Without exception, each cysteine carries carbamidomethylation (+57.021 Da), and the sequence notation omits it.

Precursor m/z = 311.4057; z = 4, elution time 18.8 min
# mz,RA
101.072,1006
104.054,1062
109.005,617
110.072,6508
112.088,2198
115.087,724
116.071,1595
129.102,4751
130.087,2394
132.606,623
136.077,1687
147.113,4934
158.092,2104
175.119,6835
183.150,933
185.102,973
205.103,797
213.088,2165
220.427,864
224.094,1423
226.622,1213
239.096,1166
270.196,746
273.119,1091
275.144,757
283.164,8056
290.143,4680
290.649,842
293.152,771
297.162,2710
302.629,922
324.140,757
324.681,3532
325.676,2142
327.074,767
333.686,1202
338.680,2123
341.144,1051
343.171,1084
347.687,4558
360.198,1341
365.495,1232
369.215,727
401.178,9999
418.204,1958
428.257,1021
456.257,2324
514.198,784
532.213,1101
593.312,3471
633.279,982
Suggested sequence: LRGEHTMQDR (very high)
PTMs: none
Calculated monoisotopic mass: 1241.5935 Da
Error: +0.2 ppm
Backbone bonds with an ion: 7 of 9
Neutral mass: 1241.594 Da
Matched peaks: Q immonium 101.072 | M immonium 104.054 | H immonium 110.072 | R-NH3 immonium 112.088 | y1-NH3 158.092 | y1 175.119 | b2 270.196 | y2-NH3 273.119 | y2 290.143 | b5++ 297.162 | b6-H2O++ 338.680 | internal RGE 343.171 | b6++ 347.687 | y3-NH3 401.178 | y3 418.204 | b4 456.257 | y4-NH3 532.213 | b5 593.312

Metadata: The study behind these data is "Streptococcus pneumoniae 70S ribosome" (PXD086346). Species of origin: Streptococcus pneumoniae TIGR4. The sample: strain: TIGR4; material: purified 70S ribosome; extract: in-gel trypsin digest, three gel slices. Enzyme used for proteolysis: trypsin. The data come from Q Exactive HF.